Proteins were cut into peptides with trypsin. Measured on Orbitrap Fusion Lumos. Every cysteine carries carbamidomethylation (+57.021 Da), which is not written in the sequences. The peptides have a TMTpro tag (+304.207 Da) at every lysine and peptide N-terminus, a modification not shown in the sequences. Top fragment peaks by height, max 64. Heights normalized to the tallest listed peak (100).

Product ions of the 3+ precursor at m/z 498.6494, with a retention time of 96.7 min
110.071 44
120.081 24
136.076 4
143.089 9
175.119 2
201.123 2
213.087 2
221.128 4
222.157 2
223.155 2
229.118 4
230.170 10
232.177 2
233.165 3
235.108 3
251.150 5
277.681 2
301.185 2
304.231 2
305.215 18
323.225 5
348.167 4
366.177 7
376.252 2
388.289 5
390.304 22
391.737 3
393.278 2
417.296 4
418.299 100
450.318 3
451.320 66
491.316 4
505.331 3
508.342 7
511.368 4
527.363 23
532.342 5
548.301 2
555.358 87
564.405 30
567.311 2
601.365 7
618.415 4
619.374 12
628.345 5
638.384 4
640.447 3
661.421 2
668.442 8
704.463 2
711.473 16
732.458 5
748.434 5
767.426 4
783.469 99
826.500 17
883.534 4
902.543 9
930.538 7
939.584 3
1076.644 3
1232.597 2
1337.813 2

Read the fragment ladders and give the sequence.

For the precursor at m/z 498.6494 in charge state 3+, the neutral mass is 1492.926 Da.

From the C-terminus, the y series, with water plus one proton (19.018) as its origin:
y1 451.320: +432.302 = K(+304.21)
y2 564.405: +113.085 = L/I
y3 711.473: +147.068 = F
y4 826.500: +115.027 = D
y5 939.584: +113.084 = L/I
y6 1076.644: +137.060 = H
From the last y ion to the whole peptide (MH+): 417.29 = L/I with the terminal +304.21

Starting from a proton (1.007), the b series reads from the N-terminus:
b1 418.299: +417.292 = L/I with the terminal +304.21
b2 555.358: +137.059 = H
b3 668.442: +113.084 = L/I
b4 783.469: +115.027 = D
b5 930.538: +147.069 = F
Step from the last b ion to MH+ less water: 545.39 = a gap consistent with K(+304.21) + L/I

The peptide that matches is IHLDFLK, with a calculated mass of 1492.926 Da. The mass differences alone cannot distinguish L from I.

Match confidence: confident
Peak labels: y1 = 451.320; y2 = 564.405; y3 = 711.473; y4 = 826.500; y5 = 939.584; y6 = 1076.644; b1 = 418.299; b2 = 555.358; b3 = 668.442; b4 = 783.469; b5 = 930.538; a1 = 390.304; a2 = 527.363; a3 = 640.447; a5 = 902.543; int. LD-CO = 201.123; int. HL-CO = 223.155; int. LD = 229.118; int. HL = 251.150; int. HLD = 366.177; imm. H = 110.071; imm. F = 120.081; whole tag = 305.215